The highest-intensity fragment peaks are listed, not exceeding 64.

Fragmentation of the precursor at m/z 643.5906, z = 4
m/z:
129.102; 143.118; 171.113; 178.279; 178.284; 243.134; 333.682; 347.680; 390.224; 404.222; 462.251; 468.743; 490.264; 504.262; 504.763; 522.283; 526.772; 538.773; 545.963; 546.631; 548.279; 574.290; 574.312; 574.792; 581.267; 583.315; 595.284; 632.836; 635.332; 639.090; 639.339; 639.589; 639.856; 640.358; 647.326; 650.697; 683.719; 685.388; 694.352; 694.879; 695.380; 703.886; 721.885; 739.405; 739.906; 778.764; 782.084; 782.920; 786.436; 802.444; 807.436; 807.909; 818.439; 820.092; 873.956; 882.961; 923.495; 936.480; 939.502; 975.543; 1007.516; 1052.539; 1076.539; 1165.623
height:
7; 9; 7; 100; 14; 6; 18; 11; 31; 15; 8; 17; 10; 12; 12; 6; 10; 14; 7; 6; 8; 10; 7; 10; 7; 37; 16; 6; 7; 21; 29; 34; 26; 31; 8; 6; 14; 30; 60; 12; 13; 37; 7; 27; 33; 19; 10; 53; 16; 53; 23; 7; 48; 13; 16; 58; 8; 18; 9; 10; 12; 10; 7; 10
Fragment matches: 685.39 y(6), 786.44 y(7), 923.50 y(8), 462.25 y(8)²⁺, 1052.54 y(9), 526.77 y(9)²⁺, 1165.62 y(10), 583.32 y(10)²⁺, 639.86 y(11)²⁺, 703.89 y(12)²⁺, 739.41 y(13)²⁺, 782.92 y(14)²⁺, 522.28 y(14)³⁺, 818.44 y(15)²⁺, 545.96 y(15)³⁺, 882.96 y(16)²⁺, 939.50 y(17)²⁺, 820.09 y(22)³⁺, 595.28 b(5), 694.35 b(6), 347.68 b(6)²⁺, 807.44 b(7), 404.22 b(7)²⁺, 936.48 b(8), 468.74 b(8)²⁺, 1007.52 b(9), 504.26 b(9)²⁺, 647.33 b(12)²⁺, 129.10 y(1)-H2O, 574.31 y(10)-H2O²⁺, 694.88 y(12)-H2O²⁺, 873.96 y(16)-H2O²⁺, 1076.54 b(10)-H2O, 538.77 b(10)-H2O²⁺, 574.29 b(11)-H2O²⁺, 639.09 parent-H2O⁴⁺, 639.34 parent-NH3⁴⁺, 243.13 int. IE, 504.76 b(9)²⁺ isotope, 574.79 b(11)-H2O²⁺ isotope, 639.59 parent-NH3⁴⁺ isotope, 640.36 y(11)²⁺ isotope, 695.38 y(12)-H2O²⁺ isotope, 739.91 y(13)²⁺ isotope
Proposed peptides:
#1 LDTHQVIEASAQIIEHTPEAQLK	99%
Chemical formula: C112H183N31O38; Share of listed intensity explained: 71%; Bond coverage: 14 of 22; Organism: Bacillus subtilis; Residues whose order the peaks leave open: D2-Q5, P18-K23

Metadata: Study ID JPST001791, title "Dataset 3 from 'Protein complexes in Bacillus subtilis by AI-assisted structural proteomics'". Sample from Bacillus subtilis subsp. subtilis str. 168. The sample: strain: 168; material: cells, soluble proteome; treatment: in-cell crosslinking with DSSO; extract: crosslinked peptides enriched by cation exchange and size exclusion chromatography. The enzyme used for digestion was trypsin. Acquisition was done on Orbitrap Fusion Lumos.